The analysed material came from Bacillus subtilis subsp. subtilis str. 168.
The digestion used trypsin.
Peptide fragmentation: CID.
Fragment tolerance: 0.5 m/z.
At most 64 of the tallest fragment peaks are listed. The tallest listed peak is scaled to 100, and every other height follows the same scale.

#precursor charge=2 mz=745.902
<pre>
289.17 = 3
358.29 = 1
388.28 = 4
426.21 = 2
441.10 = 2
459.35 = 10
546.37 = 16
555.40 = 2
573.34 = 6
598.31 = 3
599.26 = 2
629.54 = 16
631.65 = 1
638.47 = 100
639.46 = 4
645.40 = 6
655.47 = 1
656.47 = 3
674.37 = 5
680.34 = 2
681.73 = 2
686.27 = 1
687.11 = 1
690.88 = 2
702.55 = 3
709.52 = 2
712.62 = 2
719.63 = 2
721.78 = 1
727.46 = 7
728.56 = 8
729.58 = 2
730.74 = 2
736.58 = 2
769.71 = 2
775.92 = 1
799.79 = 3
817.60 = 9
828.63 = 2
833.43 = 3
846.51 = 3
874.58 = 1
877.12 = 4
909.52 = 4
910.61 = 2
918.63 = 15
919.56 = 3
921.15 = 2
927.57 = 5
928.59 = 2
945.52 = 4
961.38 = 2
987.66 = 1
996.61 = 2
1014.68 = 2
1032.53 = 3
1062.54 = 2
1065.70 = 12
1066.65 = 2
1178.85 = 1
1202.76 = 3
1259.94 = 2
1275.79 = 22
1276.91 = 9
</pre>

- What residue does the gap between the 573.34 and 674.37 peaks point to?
  The interval measures 101.03 and matches threonine (T), residue mass 101.05.

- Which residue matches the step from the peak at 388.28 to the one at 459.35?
  The difference is 71.07, which corresponds to alanine (A), residue mass 71.04.

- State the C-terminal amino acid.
  R = arginine.

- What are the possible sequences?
  SQPLFTATVSAVGGR 0.99

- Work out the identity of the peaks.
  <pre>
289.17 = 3 [y3]
358.29 = 1 [?]
388.28 = 4 [y4]
426.21 = 2 [?]
441.10 = 2 [?]
459.35 = 10 [y5]
546.37 = 16 [y6]
555.40 = 2 [?]
573.34 = 6 [b5]
598.31 = 3 [?]
599.26 = 2 [?]
629.54 = 16 [y13-H2O++]
631.65 = 1 [?]
638.47 = 100 [y13++]
639.46 = 4 [?]
645.40 = 6 [y7]
655.47 = 1 [?]
656.47 = 3 [b6-H2O]
674.37 = 5 [b6]
680.34 = 2 [?]
681.73 = 2 [?]
686.27 = 1 [?]
687.11 = 1 [?]
690.88 = 2 [?]
702.55 = 3 [y14++]
709.52 = 2 [?]
712.62 = 2 [?]
719.63 = 2 [?]
721.78 = 1 [?]
727.46 = 7 [b7-H2O]
728.56 = 8 [?]
729.58 = 2 [?]
730.74 = 2 [?]
736.58 = 2 [?]
769.71 = 2 [?]
775.92 = 1 [?]
799.79 = 3 [?]
817.60 = 9 [y9]
828.63 = 2 [?]
833.43 = 3 [?]
846.51 = 3 [b8]
874.58 = 1 [?]
877.12 = 4 [?]
909.52 = 4 [?]
910.61 = 2 [?]
918.63 = 15 [y10]
919.56 = 3 [y10 iso1]
921.15 = 2 [?]
927.57 = 5 [b9-H2O]
928.59 = 2 [?]
945.52 = 4 [b9]
961.38 = 2 [?]
987.66 = 1 [?]
996.61 = 2 [?]
1014.68 = 2 [b10-H2O]
1032.53 = 3 [b10]
1062.54 = 2 [?]
1065.70 = 12 [y11]
1066.65 = 2 [y11 iso1]
1178.85 = 1 [?]
1202.76 = 3 [b12]
1259.94 = 2 [?]
1275.79 = 22 [y13]
1276.91 = 9 [y13 iso1]
</pre>

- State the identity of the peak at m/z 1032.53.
  m/z 1032.53 represents b10, namely the first 10 residues (SQPLFTATVS), charge 1+.

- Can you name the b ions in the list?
  b5, b6, b8, b9, b10 and b12.